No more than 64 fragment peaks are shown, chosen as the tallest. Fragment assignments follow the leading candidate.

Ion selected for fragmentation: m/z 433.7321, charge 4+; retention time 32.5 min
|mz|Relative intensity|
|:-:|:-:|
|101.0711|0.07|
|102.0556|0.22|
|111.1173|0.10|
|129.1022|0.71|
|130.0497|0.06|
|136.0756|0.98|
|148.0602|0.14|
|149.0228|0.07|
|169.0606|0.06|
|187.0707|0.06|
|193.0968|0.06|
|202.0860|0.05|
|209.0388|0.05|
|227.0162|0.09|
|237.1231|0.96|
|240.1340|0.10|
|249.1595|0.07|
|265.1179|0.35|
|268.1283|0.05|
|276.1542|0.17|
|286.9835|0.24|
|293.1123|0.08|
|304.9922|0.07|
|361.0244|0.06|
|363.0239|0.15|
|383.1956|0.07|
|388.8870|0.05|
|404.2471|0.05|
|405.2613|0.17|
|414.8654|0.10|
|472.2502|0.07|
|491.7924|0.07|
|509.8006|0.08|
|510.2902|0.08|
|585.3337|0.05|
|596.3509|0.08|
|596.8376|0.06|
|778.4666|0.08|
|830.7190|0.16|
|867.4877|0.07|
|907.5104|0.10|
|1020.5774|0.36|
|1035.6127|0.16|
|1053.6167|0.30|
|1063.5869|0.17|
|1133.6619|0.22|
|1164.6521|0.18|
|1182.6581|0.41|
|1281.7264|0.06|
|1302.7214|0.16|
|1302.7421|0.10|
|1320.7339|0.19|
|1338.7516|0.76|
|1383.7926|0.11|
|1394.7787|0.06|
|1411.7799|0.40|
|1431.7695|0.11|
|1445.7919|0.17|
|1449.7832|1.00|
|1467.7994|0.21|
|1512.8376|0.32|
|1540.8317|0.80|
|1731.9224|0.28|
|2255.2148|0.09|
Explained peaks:
102.06	Imm-E
130.05	y1-18
136.08	Imm-Y
148.06	y1
169.06	int. EG-18
187.07	int. EG
237.12	a2
265.12	b2
276.15	y2
293.11	int. YE
404.25	y3
491.79	y7(2+)
1035.61	y8-18
1053.62	y8
1164.65	y9-18
1182.66	y9
1281.73	y10
1320.73	y11-18
1338.75	y11
1449.78	y12-18
1467.80	y12
Matches:
* TYEGVEAKRFFKKE, 99%
PTMs: none | Chemical formula: C80H122N20O23 | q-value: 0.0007 | Species: Mus musculus | Residues the ladder does not order: T1-Y2, K8-F11

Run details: Species listed for the study: Homo sapiens and Mus musculus. The peptides were analyzed without enzymatic digestion. Measured on Q Exactive.